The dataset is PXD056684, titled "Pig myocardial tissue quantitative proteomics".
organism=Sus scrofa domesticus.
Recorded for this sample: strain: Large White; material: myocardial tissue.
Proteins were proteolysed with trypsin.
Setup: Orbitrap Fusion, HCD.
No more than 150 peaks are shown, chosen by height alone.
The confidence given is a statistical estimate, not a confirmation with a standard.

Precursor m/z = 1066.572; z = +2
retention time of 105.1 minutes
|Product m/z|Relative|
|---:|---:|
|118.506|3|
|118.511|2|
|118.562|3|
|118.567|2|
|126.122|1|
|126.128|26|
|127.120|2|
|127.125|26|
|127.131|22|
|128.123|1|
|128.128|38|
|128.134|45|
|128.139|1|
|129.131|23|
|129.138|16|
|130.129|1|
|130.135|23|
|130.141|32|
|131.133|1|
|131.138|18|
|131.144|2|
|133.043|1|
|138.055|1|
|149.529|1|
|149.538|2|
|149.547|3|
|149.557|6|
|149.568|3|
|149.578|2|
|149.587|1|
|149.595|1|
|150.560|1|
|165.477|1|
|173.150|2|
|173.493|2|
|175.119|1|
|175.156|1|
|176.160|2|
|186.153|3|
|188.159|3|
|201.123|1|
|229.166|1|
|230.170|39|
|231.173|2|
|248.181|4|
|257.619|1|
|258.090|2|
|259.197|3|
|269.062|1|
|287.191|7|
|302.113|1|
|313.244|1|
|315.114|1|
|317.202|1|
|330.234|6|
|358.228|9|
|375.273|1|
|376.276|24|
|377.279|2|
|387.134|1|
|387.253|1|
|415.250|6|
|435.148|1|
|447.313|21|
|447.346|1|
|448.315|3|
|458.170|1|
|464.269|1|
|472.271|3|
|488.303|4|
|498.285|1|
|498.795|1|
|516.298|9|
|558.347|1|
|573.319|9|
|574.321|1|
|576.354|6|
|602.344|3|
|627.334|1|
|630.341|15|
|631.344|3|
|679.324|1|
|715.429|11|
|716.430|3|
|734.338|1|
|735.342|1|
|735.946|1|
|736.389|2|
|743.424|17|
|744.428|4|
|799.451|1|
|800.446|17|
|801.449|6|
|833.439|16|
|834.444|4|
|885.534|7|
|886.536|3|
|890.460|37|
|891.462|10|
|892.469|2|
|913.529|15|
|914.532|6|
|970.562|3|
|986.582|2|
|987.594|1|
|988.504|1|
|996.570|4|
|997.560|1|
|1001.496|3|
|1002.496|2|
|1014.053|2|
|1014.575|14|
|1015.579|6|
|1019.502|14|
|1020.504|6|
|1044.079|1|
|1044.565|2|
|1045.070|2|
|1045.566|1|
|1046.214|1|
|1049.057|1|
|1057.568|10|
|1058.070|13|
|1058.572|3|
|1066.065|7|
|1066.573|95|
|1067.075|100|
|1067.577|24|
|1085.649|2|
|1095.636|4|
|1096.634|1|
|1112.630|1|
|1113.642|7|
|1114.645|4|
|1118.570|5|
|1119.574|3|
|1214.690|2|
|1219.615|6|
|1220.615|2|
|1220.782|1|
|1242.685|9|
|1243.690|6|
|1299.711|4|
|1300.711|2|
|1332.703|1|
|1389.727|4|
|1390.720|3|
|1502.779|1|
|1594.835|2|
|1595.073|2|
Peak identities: 376.28 y1, 447.31 y2, 576.35 y3, 736.39 y4, 833.44 y5, 890.46 y6, 1019.50 y7, 1118.57 y8, 1219.62 y9, 1332.70 y10, 1389.73 y11, 287.19 b1, 358.23 b2, 415.25 b3, 516.30 b4, 573.32 b5, 630.34 b6, 743.42 b7, 800.45 b8, 913.53 b9, 1014.58 b10, 1113.64 b11, 1242.69 b12, 1299.71 b13, 558.35 y3-H2O, 1001.50 y7-H2O, 498.29 b4-H2O, 996.57 b10-H2O, 1095.64 b11-H2O, 259.20 a1, 330.23 a2, 387.25 a3, 488.30 a4, 602.34 a6, 715.43 a7, 885.53 a9, 986.58 a10, 1085.65 a11, 1214.69 a12, 1057.57 p-H2O²⁺, 1066.57 p²⁺, 201.12 int(TV), 258.09 int(PC(cam)), 315.11 int(GPC(cam)), 387.13 int(PC(cam)E), 458.17 int(PC(cam)EA), 133.04 immonium C(cam), 230.17 cleaved tag, 126.12 reporter ion, 126.13 reporter ion, 127.12 reporter ion, 127.13 reporter ion, 127.13 reporter ion, 128.12 reporter ion, 128.13 reporter ion, 128.13 reporter ion, 128.14 reporter ion, 129.13 reporter ion, 129.14 reporter ion, 130.13 reporter ion, 130.14 reporter ion, 130.14 reporter ion, 131.13 reporter ion, 131.14 reporter ion, 131.14 reporter ion, 231.17 cleaved tag+i, 377.28 y1+i, 448.32 y2+i, 574.32 b5+i, 631.34 b6+i, 716.43 a7+i, 744.43 b7+i, 801.45 b8+i, 834.44 y5+i, 886.54 a9+i, 891.46 y6+i, 892.47 y6+2i, 914.53 b9+i, 987.59 a10+i, 1002.50 y7-H2O+i, 1015.58 b10+i, 1020.50 y7+i, 1058.07 p-H2O²⁺+i, 1058.57 p-H2O²⁺+2i, 1067.08 p²⁺+i, 1067.58 p²⁺+2i, 1096.63 b11-H2O+i, 1114.65 b11+i, 1119.57 y8+i, 1220.62 y9+i, 1243.69 b12+i, 1300.71 b13+i, 1390.72 y11+i
Best hit: (tmt)-GAGTGGLGLTVEGPC(cam)EAK(tmt)
Chance of being right: 0.99
Other possibilities: nothing close
Modifications: a TMT 6/10/11-plex tag on the N-terminus, carbamidomethylation on C15 and a TMT 6/10/11-plex tag on K18; Formula: C85[13C]8H156N22[15N]2O30S; Theoretical neutral mass: 2131.1349 Da; Matched intensity: 91%; Backbone bonds with an ion: 17 of 17; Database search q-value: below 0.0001; Order taken from the database: none